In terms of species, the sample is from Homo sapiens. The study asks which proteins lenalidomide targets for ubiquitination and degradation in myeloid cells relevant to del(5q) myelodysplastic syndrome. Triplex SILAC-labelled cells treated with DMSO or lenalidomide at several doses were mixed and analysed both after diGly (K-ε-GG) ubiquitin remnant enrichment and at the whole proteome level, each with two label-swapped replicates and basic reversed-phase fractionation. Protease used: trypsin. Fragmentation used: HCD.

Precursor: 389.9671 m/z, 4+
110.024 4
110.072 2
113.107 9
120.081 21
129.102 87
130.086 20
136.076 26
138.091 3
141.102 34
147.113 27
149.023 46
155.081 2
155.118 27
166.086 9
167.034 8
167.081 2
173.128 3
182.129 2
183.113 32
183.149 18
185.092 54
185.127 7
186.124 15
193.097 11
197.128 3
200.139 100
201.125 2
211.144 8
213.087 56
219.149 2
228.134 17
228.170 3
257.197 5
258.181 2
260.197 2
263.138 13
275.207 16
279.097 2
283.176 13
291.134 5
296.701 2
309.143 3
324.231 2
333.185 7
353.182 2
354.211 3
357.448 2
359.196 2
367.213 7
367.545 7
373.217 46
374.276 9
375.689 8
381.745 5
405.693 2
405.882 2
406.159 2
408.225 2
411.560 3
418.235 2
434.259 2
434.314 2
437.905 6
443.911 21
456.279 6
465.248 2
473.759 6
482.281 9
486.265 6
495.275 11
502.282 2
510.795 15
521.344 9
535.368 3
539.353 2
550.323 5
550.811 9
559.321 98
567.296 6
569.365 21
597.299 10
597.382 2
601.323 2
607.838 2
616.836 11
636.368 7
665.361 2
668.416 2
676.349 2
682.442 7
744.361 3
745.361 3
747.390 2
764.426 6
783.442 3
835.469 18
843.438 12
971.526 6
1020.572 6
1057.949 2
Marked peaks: 147.113 y1 +K, 275.207 y2 +K, 374.276 y3 +V, 521.344 y4 +F, 636.368 y5 +D, 764.426 y6 +Q, 835.469 y7 +A, 418.235 y7 2+, 482.281 y8 2+ +K, 1020.572 y9 +G, 510.795 y9 2+, 559.321 y10 2+ +P, 373.217 y10 3+, 616.836 y11 2+ +D, 411.560 y11 3+, 665.361 y12 2+ +P, 443.911 y12 3+, 333.185 y12 4+, 228.134 b2 +NL, 129.102 y1-H2O, 130.086 y1-NH3, 257.197 y2-H2O, 258.181 y2-NH3, 502.282 y9-NH3 2+, 550.323 y10-H2O 2+, 550.811 y10-NH3 2+, 607.838 y11-H2O 2+, 353.182 b7-NH3 2+, 200.139 a2, 155.081 PG internal, 183.149 LP-CO internal, 185.092 PD-CO internal, 186.124 GK internal, 211.144 LP internal, 213.087 PD internal, 228.170 VK internal, 283.176 PGK internal, 354.211 PGKA internal, 597.299 PGKAQD internal, 120.081 immonium F
Best hit: NLPDPGKAQDFVKK 99%
Molecular formula: C70H113N19O21
Mass error: +2.2 ppm
Bond coverage: 12 of 13
Observed mass: 1555.839 Da
Residues whose order the peaks leave open: N1-L2